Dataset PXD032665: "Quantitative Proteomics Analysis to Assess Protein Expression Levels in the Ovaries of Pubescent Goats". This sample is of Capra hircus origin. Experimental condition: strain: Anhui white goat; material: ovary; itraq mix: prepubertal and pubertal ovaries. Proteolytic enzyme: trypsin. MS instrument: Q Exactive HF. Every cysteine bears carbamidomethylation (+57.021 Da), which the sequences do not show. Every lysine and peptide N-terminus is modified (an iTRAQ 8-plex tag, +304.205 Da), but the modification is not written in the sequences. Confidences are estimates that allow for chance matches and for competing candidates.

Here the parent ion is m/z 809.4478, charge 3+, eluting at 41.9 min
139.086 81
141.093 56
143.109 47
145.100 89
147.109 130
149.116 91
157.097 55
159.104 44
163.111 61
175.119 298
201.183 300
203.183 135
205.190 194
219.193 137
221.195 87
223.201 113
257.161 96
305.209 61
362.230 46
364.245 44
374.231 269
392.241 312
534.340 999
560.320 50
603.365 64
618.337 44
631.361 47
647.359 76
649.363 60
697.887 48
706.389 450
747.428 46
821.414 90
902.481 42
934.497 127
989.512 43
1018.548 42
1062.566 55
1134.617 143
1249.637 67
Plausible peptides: {"SPEKQDTVLDGNFIVR": "fairly confident"}
Chemical formula: C93[13C]14H176N28[15N]2O33; Monoisotopic mass: 2425.3426 Da; Error: -8.7 ppm; Intensity explained: 40%; Bond coverage: 7 of 15; Precursor neutral mass: 2425.322 Da; Residues whose order the peaks leave open: P2-E3, K4-D6, L9-N12, F13-V15
Labelled peaks: [(534.340, "y4"), (392.241, "b1"), (175.119, "y1"), (257.161, "y2-NH3"), (647.359, "b6²⁺"), (305.209, "whole tag"), (697.887, "b7²⁺"), (631.361, "y5-NH3"), (747.428, "b8²⁺"), (364.245, "a1"), (618.337, "b3"), (902.481, "internal PEKQD")]